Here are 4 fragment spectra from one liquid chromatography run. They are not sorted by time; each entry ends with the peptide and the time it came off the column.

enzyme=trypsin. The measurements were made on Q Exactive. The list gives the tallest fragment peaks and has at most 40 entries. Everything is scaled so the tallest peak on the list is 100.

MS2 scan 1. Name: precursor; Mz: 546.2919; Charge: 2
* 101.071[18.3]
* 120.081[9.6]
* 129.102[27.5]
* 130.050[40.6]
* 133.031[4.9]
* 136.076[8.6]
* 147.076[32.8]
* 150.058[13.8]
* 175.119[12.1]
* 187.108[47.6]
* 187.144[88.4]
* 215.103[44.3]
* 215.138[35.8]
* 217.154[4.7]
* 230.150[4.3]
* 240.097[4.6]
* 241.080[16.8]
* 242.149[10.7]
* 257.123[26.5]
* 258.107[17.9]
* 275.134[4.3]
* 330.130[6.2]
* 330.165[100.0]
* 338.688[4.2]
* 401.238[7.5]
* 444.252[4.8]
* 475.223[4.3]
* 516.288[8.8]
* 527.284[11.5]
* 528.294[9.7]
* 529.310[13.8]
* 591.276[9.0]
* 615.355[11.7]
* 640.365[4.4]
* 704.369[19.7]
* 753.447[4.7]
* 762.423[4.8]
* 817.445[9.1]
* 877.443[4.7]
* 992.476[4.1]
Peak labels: 147.076 y1 +Q | 275.134 y2 +Q | 230.150 b2 +TK | 444.252 b4 +VD | 591.276 b5 +M[+15.9949] | 704.369 b6 +L | 817.445 b7 +L | 130.050 y1-17 | 257.123 y2-18 | 258.107 y2-17 | 527.284 b5-64 | 640.365 b6-64 | 753.447 b7-64 | 101.071 Q immonium
Best hit: TKVDM[+15.9949]LLQQ 99%
RT (min): 20.5

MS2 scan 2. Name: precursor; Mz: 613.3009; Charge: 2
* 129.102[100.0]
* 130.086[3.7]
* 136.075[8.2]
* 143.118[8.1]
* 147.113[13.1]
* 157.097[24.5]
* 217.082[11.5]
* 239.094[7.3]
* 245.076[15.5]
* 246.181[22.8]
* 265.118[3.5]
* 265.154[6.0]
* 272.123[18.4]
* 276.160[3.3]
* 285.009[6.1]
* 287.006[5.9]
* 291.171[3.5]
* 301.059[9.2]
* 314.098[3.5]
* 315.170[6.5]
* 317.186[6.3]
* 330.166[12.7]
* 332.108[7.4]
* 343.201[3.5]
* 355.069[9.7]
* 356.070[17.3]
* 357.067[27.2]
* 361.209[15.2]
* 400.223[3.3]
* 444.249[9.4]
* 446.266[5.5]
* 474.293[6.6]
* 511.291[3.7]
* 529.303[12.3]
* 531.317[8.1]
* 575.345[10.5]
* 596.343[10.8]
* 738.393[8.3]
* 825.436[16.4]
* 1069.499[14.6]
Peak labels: 147.113 y1 +K | 246.181 y2 +V | 361.209 y3 +D | 474.293 y4 +L | 575.345 y5 +T | 738.393 y6 +Y | 825.436 y7 +S | 1069.499 y9 +DE | 157.097 b2 +GV | 272.123 b3 +D | 130.086 y1-17 | 343.201 y3-18 | 129.102 a2 | 217.082 internal-ES | 245.076 internal-DE | 265.118 internal-YT | 314.098 internal-DES-18 | 330.166 internal-TLD | 332.108 internal-DES | 136.075 Y immonium
Best hit: GVDESYTLDVK 99%
RT (min): 25.9

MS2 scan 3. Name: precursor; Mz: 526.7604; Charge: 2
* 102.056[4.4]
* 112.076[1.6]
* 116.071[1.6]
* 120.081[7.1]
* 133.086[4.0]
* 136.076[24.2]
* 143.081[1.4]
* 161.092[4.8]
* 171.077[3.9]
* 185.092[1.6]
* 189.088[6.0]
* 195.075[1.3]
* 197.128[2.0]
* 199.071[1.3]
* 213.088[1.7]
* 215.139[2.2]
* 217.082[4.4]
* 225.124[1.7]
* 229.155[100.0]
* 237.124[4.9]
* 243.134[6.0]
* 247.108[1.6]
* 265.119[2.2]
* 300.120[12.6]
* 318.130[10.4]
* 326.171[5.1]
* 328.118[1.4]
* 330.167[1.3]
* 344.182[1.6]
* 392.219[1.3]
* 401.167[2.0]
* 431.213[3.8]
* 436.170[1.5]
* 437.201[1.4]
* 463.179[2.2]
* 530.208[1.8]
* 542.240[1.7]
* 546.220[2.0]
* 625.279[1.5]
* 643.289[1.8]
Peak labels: 229.155 y2 +PL | 392.219 y3 +Y | 189.088 b2 +TS | 318.130 b3 +E | 431.213 b4 +I | 171.077 b2-18 | 300.120 b3-18 | 643.289 b6-18 | 161.092 a2 | 199.071 internal-SE-18 | 215.139 internal-EI-28 | 217.082 internal-SE | 225.124 internal-EI-18 | 237.124 internal-TY-28 | 243.134 internal-EI | 247.108 internal-TY-18 | 265.119 internal-TY | 326.171 internal-IET-18 | 330.167 internal-SEI | 344.182 internal-IET | 102.056 E immonium | 136.076 Y immonium
Best hit: TSEIETYPL 99%
RT (min): 49.0

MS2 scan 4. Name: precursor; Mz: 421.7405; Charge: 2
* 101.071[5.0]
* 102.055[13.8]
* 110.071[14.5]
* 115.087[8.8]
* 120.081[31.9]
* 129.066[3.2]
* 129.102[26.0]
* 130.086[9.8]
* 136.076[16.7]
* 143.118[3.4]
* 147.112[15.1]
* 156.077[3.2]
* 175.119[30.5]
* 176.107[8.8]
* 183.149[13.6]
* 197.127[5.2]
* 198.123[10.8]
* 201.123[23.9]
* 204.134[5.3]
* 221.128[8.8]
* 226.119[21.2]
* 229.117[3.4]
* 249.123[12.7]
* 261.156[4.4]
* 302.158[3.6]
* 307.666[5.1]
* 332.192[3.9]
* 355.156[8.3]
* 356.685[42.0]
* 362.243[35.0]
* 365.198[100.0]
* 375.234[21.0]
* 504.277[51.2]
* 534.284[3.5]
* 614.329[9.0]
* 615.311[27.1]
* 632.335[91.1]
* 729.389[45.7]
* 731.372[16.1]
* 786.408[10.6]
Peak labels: 175.119 y1 +R | 375.234 y3 +SI | 504.277 y4 +E | 632.335 y5 +Q | 729.389 y6 +P | 365.198 y6^2 | 614.329 y5-18 | 615.311 y5-17 | 307.666 y5-18^2 | 356.685 y6-17^2 | 183.149 a2 | 198.123 internal-PQ-28 | 201.123 internal-SI | 226.119 internal-PQ | 101.071 Q immonium | 102.055 E immonium
Best hit: LPQESIR 99%
RT (min): 12.4